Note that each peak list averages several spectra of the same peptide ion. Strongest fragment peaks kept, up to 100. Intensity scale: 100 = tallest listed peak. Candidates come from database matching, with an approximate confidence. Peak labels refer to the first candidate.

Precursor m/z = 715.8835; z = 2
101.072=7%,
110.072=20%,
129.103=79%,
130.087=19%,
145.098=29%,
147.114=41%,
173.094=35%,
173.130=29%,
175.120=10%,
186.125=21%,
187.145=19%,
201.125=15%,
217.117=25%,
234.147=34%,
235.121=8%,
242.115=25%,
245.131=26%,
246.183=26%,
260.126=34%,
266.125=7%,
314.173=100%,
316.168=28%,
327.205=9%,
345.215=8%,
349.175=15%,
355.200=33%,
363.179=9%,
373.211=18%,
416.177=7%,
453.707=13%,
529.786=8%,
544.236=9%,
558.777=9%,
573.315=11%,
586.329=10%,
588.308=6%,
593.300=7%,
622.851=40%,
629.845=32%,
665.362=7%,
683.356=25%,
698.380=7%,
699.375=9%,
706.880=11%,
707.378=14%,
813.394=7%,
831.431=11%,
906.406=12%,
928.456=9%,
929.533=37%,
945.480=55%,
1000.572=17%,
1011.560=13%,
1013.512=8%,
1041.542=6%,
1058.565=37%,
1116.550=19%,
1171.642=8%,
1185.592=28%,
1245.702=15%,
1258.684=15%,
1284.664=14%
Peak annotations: 129.103 y1-H2O, 130.087 y1-NH3, 145.098 a2, 147.114 y1, 173.094 b2, 173.130 internal-SL-CO, 201.125 internal-SL, 242.115 b3-H2O, 246.183 y2, 260.126 b3, 345.215 a4, 355.200 b4-H2O, 373.211 b4, 529.786 y9++, 586.329 y10++, 593.300 b11++, 629.845 y11++, 665.362 y12++, 706.880 precursor-H2O++, 707.378 precursor-NH3++, 831.431 y7, 928.456 y8-NH3, 945.480 y8, 1041.542 y9-NH3, 1058.565 y9, 1171.642 y10, 1185.592 b11, 1258.684 y11, 1284.664 b12
ID: TASLINDARNEVK
Match probability: 0.99
Other contenders: nothing close
Modifications: none | Chemical formula: C59H103N19O22 | Calculated monoisotopic mass: 1429.7525 Da | Share of listed intensity explained: 53%

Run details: The sample derives from Escherichia coli. Peptides were fragmented with HCD.